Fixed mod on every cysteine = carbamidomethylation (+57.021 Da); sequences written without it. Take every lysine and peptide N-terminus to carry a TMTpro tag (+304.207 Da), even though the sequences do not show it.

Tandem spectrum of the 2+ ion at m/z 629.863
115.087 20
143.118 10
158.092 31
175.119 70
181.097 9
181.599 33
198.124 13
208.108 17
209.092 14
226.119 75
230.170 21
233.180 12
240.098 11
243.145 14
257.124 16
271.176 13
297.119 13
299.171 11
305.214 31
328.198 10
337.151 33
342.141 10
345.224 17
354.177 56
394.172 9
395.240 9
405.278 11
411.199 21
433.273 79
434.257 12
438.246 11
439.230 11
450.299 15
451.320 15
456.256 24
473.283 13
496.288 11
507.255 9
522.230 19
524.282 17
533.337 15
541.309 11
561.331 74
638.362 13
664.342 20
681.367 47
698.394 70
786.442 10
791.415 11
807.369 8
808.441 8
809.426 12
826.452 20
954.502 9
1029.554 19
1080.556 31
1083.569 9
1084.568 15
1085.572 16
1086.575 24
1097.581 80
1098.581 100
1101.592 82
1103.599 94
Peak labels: y1 +R 175.12; y3 +GL 345.22; y4 +Q 473.28; y6 +PQ 698.39; y7 +Q 826.45; b1 +Q 433.27; b2 +Q 561.33; b4 +PQ 786.44; y1-NH3 158.09; y2-NH3 271.18; y3-NH3 328.20; y4-NH3 456.26; y6-NH3 681.37; y7-NH3 809.43; b6-NH3 954.50; a1 405.28; a2 533.34; int. QGL 299.17; int. QPQ 354.18; int. PQQG 411.20; int. PQQGL 524.28; intact tag 305.21
Ranked matches: {"QQPQQGLR": "confident"}
Explained intensity: 40%; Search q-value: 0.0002; Protein: Atlastin-2 (Atl2, Q6PA06)

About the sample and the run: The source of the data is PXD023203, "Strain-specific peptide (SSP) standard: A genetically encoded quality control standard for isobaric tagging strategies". Material from Mus musculus was analysed. Experimental condition: material: liver; mixed channels: liver from 8 mouse strains (129S1/SvImJ, A/J, C57BL/6J, CAST/EiJ, NOD/ShiLtJ, NZO/HlLtJ, PWK/PhJ, WSB/EiJ). Proteins were proteolysed with trypsin. Instrument: Orbitrap Eclipse (fragmentation by HCD).